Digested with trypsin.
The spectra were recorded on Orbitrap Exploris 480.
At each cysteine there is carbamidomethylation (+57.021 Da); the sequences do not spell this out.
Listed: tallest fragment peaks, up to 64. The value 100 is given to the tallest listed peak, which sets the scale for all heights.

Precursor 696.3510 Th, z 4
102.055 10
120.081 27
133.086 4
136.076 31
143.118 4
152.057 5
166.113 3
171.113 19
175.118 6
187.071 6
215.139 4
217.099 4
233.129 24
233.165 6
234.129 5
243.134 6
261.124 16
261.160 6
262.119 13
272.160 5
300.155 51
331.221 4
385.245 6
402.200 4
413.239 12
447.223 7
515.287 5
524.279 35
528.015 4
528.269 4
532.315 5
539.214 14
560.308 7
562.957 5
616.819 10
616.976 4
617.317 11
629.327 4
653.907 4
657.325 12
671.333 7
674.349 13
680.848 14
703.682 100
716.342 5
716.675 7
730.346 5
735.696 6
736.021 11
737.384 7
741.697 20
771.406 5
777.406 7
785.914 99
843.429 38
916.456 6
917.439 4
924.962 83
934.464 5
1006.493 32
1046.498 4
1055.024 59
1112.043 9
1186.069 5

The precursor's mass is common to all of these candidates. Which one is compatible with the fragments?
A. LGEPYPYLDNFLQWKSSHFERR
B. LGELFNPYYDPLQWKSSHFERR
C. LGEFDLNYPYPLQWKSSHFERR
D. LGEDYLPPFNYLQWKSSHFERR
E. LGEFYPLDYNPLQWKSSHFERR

Choice B (LGELFNPYYDPLQWKSSHFERR). For the b and y ions, the match counts are 12 for A, 24 for B, 11 for C, 8 for D and 11 for E.

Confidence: 0.99
Labelled peaks: 102.055 -> immonium E, 120.081 -> immonium F, 136.076 -> immonium Y, 143.118 -> a2, 166.113 -> y2^2, 171.113 -> b2, 175.118 -> y1, 187.071 -> int(GE), 215.139 -> int(EL-28), 233.129 -> int(PY-28), 233.165 -> int(LF-28), 243.134 -> int(EL), 261.124 -> int(PY), 261.160 -> int(LF), 262.119 -> int(FN), 272.160 -> a3, 300.155 -> b3, 331.221 -> y2, 385.245 -> a4, 413.239 -> b4, 447.223 -> int(GELF), 524.279 -> y12^3, 532.315 -> a5, 539.214 -> int(PYYD), 560.308 -> b5, 616.819 -> y9^2, 616.976 -> y14^3, 617.317 -> y9^2 isotope, 657.325 -> b6-17, 671.333 -> y15^3, 674.349 -> b6, 680.848 -> y10^2, 703.682 -> y16^3, 737.384 -> y11^2, 741.697 -> y17^3, 771.406 -> b7, 777.406 -> y12-17^2, 785.914 -> y12^2, 843.429 -> y13^2, 916.456 -> b8-18, 917.439 -> b8-17, 924.962 -> y14^2, 934.464 -> b8, 1006.493 -> y15^2, 1046.498 -> y16-17^2, 1055.024 -> y16^2, 1112.043 -> y17^2